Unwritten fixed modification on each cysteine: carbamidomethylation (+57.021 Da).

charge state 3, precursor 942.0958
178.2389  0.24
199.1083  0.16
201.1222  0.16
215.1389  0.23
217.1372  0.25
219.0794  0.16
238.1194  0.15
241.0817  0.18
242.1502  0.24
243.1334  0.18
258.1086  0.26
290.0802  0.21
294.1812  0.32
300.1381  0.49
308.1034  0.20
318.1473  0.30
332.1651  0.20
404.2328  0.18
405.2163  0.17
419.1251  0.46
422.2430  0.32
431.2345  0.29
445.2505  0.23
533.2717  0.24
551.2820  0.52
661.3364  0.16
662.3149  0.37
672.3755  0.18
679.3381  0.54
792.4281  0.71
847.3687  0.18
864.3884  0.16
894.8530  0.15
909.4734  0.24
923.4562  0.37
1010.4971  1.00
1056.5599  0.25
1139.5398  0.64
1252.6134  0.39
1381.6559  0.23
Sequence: VSMILQS(ph)PAFCEELESMIQEQFK - 0.99
Mods: phosphorylation on S7 | Formula: C120H191N28O42PS3 | Monoisotopic mass: 2823.2570 Da | Explained intensity: 85% | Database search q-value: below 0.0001 | From protein: Alpha-adducin (Add1, Q9QYC0) | Protein positions: 58-80
Interpreted peaks: 294.1812 y2 | 422.2430 y3 | 551.2820 y4 | 679.3381 y5 | 792.4281 y6 | 923.4562 y7 | 1010.4971 y8 | 1139.5398 y9 | 1252.6134 y10 | 1381.6559 y11 | 318.1473 b3 | 431.2345 b4 | 672.3755 b6 | 405.2163 y3-NH3 | 533.2717 y4-H2O | 661.3364 y5-H2O | 662.3149 y5-NH3 | 300.1381 b3-H2O | 909.4734 b9-H3PO4 | 1056.5599 b10-H3PO4 | 215.1389 internal-EL-CO | 219.0794 internal-SM | 242.1502 internal-LQ | 243.1334 internal-EL | 258.1086 internal-QE | 290.0802 internal-CE | 308.1034 internal-FC | 332.1651 internal-SMI | 419.1251 internal-CEE | 445.2505 internal-SMIL

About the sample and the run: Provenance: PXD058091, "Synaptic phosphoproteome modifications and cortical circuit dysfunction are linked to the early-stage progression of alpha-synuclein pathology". Organism of origin: Mus musculus. Recorded for this sample: strain: C57; material: sensorimotor cortex homogenate; treatment: alpha-synuclein preformed fibrils; time: 3 months post-injection; extract: phosphopeptide enrichment (PolyMAC). Digestion protease: trypsin. Run on Orbitrap Fusion Lumos, fragmented with HCD.